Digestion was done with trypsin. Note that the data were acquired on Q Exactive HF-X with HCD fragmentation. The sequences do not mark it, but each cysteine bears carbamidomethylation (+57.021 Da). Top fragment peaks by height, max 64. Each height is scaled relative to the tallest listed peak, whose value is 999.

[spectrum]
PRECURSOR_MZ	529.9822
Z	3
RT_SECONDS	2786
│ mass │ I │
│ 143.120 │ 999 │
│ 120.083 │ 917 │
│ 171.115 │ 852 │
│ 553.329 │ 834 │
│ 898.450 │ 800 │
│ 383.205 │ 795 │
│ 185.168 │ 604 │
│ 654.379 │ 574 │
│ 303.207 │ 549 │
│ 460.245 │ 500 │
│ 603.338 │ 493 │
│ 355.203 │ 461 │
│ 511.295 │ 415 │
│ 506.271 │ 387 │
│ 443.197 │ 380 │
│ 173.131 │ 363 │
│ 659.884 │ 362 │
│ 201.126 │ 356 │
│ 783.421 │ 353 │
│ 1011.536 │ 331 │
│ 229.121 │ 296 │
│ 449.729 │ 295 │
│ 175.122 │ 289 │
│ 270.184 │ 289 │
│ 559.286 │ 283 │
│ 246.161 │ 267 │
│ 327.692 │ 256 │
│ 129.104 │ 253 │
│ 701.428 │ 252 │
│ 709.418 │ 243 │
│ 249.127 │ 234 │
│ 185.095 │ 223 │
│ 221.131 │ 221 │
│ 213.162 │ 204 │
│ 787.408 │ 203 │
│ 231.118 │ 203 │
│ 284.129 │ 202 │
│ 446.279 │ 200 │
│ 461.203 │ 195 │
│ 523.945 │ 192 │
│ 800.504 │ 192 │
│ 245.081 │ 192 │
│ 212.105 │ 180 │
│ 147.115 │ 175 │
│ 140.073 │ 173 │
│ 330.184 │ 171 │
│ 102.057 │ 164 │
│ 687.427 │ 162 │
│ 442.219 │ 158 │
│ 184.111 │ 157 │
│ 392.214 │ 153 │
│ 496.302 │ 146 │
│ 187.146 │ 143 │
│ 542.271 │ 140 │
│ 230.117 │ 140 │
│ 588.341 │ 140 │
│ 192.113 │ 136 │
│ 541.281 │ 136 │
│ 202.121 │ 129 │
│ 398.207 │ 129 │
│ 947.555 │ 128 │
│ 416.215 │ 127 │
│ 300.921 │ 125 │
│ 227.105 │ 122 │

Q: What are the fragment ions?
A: a2 = 143.120 | imm(F) = 120.083 | b2 = 171.115 | y4 = 460.245 | y11 2+ = 603.338 | y12 2+ = 659.884 | b3 = 270.184 | y1-H2O = 129.104 | y6 = 701.428 | y13 2+ = 709.418 | y7 = 800.504 | y1 = 147.115 | imm(E) = 102.057 | y5 = 588.341 | y8 = 947.555

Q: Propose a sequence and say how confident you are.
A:
* AVVLGNSFVLKPSEK - 0.99

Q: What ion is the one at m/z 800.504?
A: Peak m/z 800.504 -> y7: the last 7 residues (VLKPSEK), charge 1+.

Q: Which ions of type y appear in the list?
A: y1, y4, y5, y6, y7, y8, y11, y12 and y13.

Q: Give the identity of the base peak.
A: The ion observed at m/z 143.120 is a2. It represents the first 2 residues (AV), charge 1+, minus CO.

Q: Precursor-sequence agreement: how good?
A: m/z calculated: 529.9750. Resulting error: +13.6 ppm.